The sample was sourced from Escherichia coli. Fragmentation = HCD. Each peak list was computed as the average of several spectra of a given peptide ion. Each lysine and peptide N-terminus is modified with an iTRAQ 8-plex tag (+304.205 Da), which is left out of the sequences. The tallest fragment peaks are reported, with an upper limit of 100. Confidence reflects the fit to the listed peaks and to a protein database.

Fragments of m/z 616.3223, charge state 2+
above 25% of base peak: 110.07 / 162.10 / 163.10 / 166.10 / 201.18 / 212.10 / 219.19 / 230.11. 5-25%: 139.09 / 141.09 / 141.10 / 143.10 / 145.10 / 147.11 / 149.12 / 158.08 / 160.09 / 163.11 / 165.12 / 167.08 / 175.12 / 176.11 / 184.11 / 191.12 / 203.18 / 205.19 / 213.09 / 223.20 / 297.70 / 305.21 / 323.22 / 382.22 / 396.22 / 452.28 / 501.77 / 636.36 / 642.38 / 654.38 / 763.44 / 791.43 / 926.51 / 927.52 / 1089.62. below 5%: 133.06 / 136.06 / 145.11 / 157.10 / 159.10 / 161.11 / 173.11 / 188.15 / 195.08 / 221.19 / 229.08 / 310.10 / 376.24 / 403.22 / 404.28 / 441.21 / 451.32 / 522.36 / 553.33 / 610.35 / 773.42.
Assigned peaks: 230.11 = y2, 110.07 = H immonium, 212.10 = y2-H2O, 654.38 = b3, 636.36 = b3-H2O, 452.28 = b1, 305.21 = intact tag, 791.43 = b4, 763.44 = a4, 396.22 = b4^2, 501.77 = b6^2, 213.09 = y2-NH3, 553.33 = b2, 133.06 = y1, 773.42 = b4-H2O, 441.21 = y4
Matches:
1. FTTHPNPN (99%)
PTMs: only the fixed ones; Formula: C48[13C]7H82N15[15N]O16; Theoretical neutral mass: 1230.6300 Da; Share of listed intensity explained: 32%; Backbone bonds with an ion: 6 of 7; Protein: Riboflavin biosynthesis protein RibD (ribD, P25539)